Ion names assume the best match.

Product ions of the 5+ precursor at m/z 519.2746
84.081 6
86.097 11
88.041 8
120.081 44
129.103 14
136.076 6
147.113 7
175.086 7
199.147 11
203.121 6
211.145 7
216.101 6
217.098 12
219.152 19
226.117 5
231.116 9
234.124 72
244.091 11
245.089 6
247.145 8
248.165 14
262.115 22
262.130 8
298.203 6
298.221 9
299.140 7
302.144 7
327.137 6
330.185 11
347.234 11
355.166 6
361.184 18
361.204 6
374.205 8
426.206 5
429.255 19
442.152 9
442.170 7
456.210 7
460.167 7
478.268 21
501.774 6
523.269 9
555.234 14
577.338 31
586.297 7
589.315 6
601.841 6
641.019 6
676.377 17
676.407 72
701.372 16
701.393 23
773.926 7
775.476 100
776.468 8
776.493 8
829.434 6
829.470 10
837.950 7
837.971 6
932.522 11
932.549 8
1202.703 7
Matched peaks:
* 84.081 = imm(K-NH3)
* 86.097 = imm(L/I)
* 88.041 = imm(D)
* 120.081 = imm(F)
* 129.103 = y1-H2O
* 136.076 = imm(Y)
* 147.113 = y1
* 216.101 = a2
* 244.091 = b2
* 347.234 = y3
* 374.205 = internal PIY
* 442.152 = b4-H2O
* 456.210 = internal PEQT
* 460.167 = b4
* 555.234 = b5-H2O
* 601.841 = y10++
* 641.019 = y16+++
* 701.393 = y6
* 773.926 = y13++
* 829.434 = y14-NH3++
* 829.470 = y7
* 837.950 = y14++
Putative peptide: NEESLVFVQTDKPIYKPEQTVK
Confidence in the match: 0.90
Other contenders: none
Monoisotopic mass: 2591.3483 Da | Mass error: -4.5 ppm | Backbone bonds with an ion: 10 of 21 | From protein: Alpha-2-macroglobulin (A2M, Q7SIH1) | Position in protein: 124-145 | Precursor neutral mass: 2591.337 Da

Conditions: Species: Homo sapiens. Digestion: trypsin. The mass spectrometer used for acquisition was TripleTOF 5600.